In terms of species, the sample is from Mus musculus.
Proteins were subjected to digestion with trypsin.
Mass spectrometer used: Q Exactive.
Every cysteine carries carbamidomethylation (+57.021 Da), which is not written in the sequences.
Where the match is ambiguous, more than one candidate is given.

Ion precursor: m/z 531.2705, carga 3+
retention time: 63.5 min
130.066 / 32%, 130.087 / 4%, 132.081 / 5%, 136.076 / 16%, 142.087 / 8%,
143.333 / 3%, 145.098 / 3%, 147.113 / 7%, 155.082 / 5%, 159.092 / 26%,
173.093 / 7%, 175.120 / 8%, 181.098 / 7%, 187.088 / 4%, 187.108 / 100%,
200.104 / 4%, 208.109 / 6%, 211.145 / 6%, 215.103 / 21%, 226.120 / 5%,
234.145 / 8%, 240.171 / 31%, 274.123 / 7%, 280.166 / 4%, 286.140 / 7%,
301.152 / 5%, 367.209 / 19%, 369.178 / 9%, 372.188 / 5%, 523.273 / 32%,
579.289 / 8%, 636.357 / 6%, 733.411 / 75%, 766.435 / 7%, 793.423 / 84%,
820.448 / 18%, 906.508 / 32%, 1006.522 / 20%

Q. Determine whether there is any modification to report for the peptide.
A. Negative.

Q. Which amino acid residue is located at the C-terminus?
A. Lysine (K)

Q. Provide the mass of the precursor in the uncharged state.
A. In daltons, 1590.790, from (m/z − 1.00728) × 3.

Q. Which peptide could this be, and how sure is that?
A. DVATAQWSPLSTTSK
Reliability: very strong, 99%
Also possible: none close

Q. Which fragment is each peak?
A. 130.09: y1-17, 145.10: internal AT-28, 147.11: y1, 155.08: internal AT-18, 159.09: y3-18^2, 173.09: internal AT, 187.11: a2, 200.10: internal AQ, 211.15: internal PL, 215.10: b2, 234.15: y2, 286.14: b3, 301.15: internal TAQ, 367.21: y7^2, 369.18: b4-18, 372.19: internal ATAQ, 523.27: y5, 636.36: y6, 733.41: y7, 820.45: y8, 1006.52: y9

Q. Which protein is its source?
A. Titin (Ttn, A2ASS6), residues 19139 to 19153.